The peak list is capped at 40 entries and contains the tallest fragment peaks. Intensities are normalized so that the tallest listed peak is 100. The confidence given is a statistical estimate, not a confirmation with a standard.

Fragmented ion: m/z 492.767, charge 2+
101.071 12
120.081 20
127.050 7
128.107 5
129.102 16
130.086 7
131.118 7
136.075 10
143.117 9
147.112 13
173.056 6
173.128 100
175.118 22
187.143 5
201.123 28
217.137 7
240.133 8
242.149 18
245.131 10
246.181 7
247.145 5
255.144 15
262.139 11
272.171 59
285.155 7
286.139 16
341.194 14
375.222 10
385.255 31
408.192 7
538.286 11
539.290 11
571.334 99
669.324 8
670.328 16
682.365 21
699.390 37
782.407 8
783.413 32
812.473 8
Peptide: GDLQWLPR
ID confidence: firm, 99%
Explained intensity: 46%
Cleavages seen: 6 of 7
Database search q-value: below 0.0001
From protein: VWFA domain-containing protein (MARPO_0130s0041, A0A2R6W8B6)
Measured neutral mass: 983.519 Da
Order not fixed by the main ion series: G1-D2
Annotated peaks:
ion	m/z
y1	175.118
y2	272.171
y3	385.255
y4	571.334
y5	699.390
y6	812.473
b2	173.056
b3	286.139
y2-NH3	255.144
y5-NH3	682.365
internal-LQ	242.149
imm. Q	101.071

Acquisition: Derived from Marchantia polymorpha. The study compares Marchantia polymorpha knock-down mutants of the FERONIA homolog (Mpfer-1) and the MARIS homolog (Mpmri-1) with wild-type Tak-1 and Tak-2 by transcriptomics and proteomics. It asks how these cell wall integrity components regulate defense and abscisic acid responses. Experimental condition: run type: fraction series; material: thallus with rhizoids; pooled conditions: Tak-1, Tak-2, Mpfer-1, Mpmri-1; extract: strong cation exchange fractionation; fraction: SCX fraction 8. The digestion used trypsin. Mass spectrometer Q Exactive Plus, fragmentation HCD.